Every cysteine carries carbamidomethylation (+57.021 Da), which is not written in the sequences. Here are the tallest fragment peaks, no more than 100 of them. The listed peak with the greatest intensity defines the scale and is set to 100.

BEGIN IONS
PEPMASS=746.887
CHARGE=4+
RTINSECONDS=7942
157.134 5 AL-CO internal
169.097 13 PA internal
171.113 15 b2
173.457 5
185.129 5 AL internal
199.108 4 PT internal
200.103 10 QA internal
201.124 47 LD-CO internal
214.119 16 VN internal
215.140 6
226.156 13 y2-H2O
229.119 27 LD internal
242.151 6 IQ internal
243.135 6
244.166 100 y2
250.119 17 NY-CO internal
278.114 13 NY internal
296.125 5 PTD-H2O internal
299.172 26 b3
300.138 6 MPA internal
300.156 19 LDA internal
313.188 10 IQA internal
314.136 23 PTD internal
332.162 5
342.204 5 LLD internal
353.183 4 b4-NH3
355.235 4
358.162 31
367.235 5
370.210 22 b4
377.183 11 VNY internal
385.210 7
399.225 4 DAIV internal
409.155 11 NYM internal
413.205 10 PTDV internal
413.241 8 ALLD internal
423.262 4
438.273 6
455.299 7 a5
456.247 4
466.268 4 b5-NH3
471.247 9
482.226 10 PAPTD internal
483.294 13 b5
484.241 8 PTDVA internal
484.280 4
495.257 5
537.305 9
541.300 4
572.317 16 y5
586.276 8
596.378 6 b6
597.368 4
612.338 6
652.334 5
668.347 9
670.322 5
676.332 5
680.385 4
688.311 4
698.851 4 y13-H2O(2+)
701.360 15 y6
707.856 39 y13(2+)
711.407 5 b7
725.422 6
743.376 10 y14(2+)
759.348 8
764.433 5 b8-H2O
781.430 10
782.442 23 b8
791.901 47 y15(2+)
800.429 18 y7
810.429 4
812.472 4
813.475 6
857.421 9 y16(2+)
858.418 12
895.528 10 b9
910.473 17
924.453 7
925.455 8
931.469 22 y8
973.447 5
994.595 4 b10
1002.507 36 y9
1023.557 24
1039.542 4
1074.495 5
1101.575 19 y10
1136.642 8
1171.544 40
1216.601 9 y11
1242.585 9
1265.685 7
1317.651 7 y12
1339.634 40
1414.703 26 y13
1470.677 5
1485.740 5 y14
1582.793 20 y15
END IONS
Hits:
#1 GIQALLDAIVNYMPAPTDVAMVEGRDPK (prob. 0.99)
Modifications: none
Calculated mass: 2983.5147 Da
Protein match: Elongation factor G (fusA, Q8R602)
Residues: 268-295
Order not fixed by the main ion series: G1-I2, N11-Y12, G24-D26, P27-K28

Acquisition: The sample comes from Fusobacterium nucleatum subsp. nucleatum ATCC 23726. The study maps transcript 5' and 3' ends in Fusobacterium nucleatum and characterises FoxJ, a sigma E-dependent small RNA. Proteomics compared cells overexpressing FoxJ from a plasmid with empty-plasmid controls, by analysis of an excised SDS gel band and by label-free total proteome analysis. Sample details: strain: ATCC 23726; material: cells; genome: NZ_CP028109.1. enzyme=trypsin. Acquired on Orbitrap Fusion with HCD.